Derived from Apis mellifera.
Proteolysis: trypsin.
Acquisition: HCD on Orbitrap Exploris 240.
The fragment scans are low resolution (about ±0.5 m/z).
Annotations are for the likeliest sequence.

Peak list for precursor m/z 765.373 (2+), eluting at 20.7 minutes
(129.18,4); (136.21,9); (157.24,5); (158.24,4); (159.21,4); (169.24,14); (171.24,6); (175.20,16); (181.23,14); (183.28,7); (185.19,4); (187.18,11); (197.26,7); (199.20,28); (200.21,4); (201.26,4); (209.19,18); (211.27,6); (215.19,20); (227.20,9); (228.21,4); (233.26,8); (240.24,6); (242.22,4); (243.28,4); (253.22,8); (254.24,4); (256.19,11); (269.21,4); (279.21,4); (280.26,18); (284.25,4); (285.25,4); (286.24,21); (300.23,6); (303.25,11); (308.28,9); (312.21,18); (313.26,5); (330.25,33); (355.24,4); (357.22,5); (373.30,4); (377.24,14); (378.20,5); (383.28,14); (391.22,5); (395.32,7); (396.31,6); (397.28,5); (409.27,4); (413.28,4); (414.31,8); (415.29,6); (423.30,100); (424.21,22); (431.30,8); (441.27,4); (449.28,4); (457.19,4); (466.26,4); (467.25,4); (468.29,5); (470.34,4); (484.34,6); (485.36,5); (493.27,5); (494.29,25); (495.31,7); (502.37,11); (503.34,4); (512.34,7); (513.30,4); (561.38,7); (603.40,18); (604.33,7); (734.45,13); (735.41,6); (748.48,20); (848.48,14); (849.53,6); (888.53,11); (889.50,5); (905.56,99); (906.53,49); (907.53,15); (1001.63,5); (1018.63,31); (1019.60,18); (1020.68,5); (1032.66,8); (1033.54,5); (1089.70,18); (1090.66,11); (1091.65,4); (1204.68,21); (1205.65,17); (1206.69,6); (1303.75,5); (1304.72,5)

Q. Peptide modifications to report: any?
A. No, none.

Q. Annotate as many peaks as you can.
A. 175.20 y1 | 303.25 y2 | 431.30 y3 | 502.37 y4 | 603.40 y5 | 734.45 y6 | 848.48 y7 | 905.56 y8 | 1018.63 y9 | 1089.70 y10 | 1204.68 y11 | 1303.75 y12 | 227.20 b2 | 441.27 b4 | 512.34 b5 | 157.24 y1-H2O | 286.24 y2-NH3 | 414.31 y3-NH3 | 888.53 y8-NH3 | 1001.63 y9-NH3 | 209.19 b2-H2O | 308.28 b3-H2O | 423.30 b4-H2O | 494.29 b5-H2O | 199.20 a2 | 424.21 b4-H2O isotope | 503.34 y4 isotope | 604.33 y5 isotope | 735.41 y6 isotope | 849.53 y7 isotope | 889.50 y8-NH3 isotope | 906.53 y8 isotope | 1019.60 y9 isotope | 1090.66 y10 isotope | 1205.65 y11 isotope | 1304.72 y12 isotope

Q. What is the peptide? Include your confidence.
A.
1) EPVDAIGNMTAQQR (confidence 0.99)